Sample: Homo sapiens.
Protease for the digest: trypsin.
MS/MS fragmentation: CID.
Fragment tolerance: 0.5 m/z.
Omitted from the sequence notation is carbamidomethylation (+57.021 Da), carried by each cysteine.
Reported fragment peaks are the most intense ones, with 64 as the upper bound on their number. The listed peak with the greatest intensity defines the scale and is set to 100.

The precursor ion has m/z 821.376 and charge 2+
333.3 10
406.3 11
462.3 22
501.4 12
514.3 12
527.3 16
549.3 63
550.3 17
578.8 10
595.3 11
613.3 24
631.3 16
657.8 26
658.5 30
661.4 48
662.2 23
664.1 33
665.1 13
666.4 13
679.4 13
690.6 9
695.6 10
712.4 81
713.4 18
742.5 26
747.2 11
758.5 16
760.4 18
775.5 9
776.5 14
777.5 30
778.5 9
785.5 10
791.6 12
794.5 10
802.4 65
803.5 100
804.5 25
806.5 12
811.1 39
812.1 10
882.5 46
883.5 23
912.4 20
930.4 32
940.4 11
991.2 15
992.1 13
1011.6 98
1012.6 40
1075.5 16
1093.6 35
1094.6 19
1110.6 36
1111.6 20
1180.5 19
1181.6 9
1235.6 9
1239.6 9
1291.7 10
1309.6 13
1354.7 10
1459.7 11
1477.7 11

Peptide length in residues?
Residues: 14.

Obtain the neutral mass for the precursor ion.
That works out to 1640.737 Da: (m/z − 1.00728) × 2.

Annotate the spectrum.
y3 = 333.3, y4 = 462.3, b5-H2O = 514.3, y5 = 549.3, y5 iso1 = 550.3, b6-H2O = 613.3, b6 = 631.3, y6 = 712.4, y6 iso1 = 713.4, y12^2 or b7-H2O = 742.5, b7 = 760.4, y7 = 882.5, y7 iso1 = 883.5, b8-H2O = 912.4, b8 = 930.4, y8 = 1011.6, y8 iso1 = 1012.6, b9-H2O = 1075.5, b9 = 1093.6, b9 iso1 = 1094.6, y9 = 1110.6, y9 iso1 = 1111.6, b10 = 1180.5, b10 iso1 = 1181.6, y10 = 1239.6, b11 = 1309.6, y11 = 1354.7, b13-H2O = 1477.7

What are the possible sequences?
GTEDEVEK(+42.01)YSESVK
P(correct): 0.90